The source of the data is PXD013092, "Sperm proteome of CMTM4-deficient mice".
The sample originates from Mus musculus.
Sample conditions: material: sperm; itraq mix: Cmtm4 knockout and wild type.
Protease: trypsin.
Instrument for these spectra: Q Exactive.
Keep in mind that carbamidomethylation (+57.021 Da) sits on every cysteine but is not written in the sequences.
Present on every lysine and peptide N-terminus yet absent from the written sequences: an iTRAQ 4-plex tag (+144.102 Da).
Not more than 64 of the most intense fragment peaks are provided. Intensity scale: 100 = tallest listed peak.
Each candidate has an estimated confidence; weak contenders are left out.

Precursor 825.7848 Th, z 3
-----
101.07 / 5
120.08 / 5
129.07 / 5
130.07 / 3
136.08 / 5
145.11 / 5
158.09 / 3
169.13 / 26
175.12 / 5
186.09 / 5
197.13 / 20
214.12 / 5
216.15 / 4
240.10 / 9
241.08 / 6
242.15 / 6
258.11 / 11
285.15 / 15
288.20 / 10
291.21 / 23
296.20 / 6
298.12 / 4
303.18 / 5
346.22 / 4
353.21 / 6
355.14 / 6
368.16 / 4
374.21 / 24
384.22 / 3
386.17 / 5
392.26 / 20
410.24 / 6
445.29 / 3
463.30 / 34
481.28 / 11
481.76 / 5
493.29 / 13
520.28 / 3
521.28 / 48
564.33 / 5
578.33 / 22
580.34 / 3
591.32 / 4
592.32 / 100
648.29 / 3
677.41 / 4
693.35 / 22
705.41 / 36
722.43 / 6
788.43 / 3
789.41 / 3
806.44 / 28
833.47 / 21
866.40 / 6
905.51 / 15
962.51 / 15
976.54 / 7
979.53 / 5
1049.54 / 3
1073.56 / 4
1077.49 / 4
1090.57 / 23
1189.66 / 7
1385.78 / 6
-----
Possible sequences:
  ASAFALQEQPVVNAVIDDATK, 99%
Bond coverage: 18 of 20
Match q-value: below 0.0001
Neutral mass: 2474.333 Da
Fragment matches:
- Imm-Q, 101.07
- Imm-F, 120.08
- whole tag, 145.11
- int(NA-CO), 158.09
- int(PV-CO), 169.13
- int(NA), 186.09
- int(PV), 197.13
- int(VN), 214.12
- b1, 216.15
- int(QE-H2O), 240.10
- int(LQ), 242.15
- int(QE), 258.11
- int(VNA), 285.15
- y1, 291.21
- int(PVV), 296.20
- b2, 303.18
- a3, 346.22
- int(QEQ-H2O), 368.16
- b3, 374.21
- int(VVNA), 384.22
- int(QEQ), 386.17
- y2, 392.26
- int(PVVN), 410.24
- y3-H2O, 445.29
- y3, 463.30
- int(PVVNA), 481.28
- a4, 493.29
- b4, 521.28
- a5, 564.33
- y4, 578.33
- int(PVVNAV), 580.34
- b5, 592.32
- a6, 677.41
- y5, 693.35
- b6, 705.41
- y6-H2O, 788.43
- y6-NH3, 789.41
- y6, 806.44
- b7, 833.47
- y7, 905.51
- b8, 962.51
- y8, 976.54
- b9, 1090.57
- y10, 1189.66